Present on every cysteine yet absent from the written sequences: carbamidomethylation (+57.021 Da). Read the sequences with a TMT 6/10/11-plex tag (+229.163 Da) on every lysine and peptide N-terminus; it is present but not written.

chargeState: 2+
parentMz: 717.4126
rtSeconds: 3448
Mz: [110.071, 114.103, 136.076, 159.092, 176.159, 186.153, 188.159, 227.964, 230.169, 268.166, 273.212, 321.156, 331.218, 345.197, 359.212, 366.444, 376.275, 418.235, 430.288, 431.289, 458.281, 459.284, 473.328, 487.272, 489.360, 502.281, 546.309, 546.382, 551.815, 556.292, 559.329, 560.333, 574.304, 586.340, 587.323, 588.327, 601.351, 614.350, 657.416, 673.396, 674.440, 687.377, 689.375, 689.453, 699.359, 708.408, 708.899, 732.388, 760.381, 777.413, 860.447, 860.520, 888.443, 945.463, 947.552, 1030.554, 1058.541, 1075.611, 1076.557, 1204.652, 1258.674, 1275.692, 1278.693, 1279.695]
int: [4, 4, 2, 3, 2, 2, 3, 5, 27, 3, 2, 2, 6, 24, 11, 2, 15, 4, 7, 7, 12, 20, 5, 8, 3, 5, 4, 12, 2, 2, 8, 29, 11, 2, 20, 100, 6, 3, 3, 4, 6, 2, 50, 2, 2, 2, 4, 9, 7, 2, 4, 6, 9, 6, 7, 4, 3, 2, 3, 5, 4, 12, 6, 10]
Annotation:
  159.092 Imm-W
  230.169 whole tag
  331.218 a1
  359.212 b1
  376.275 y1
  487.272 b2
  489.360 y2
  546.309 a3
  546.382 y3
  556.292 b3-18
  574.304 b3
  657.416 y4-17
  674.440 y4
  708.408 precursor-18^2
  708.899 precursor-17^2
  732.388 a4
  760.381 b4
  860.447 a5
  860.520 y5
  888.443 b5
  945.463 b6
  947.552 y6
  1030.554 a7
  1058.541 b7
  1075.611 y7
Hits:
1. EQSWQGLK	99%
Mods: only the fixed ones
Formula: C59[13C]8H106N14[15N]2O18
Theoretical neutral mass: 1432.8080 Da
Error: +1.8 ppm
Intensity explained: 31%
From protein: Integrin-linked kinase (Ilk, Q9NHC7)

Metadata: Organism(s): Drosophila melanogaster. Experimental condition: material: embryos; time: 18-24 h after egg laying; extract: anti-HA immunoprecipitation; mixed conditions: BRWD3-HA IP and Oregon-R control IP, 3 replicates each. The proteins had been digested by trypsin. Fragmentation was carried out by HCD, with Orbitrap Fusion as the instrument.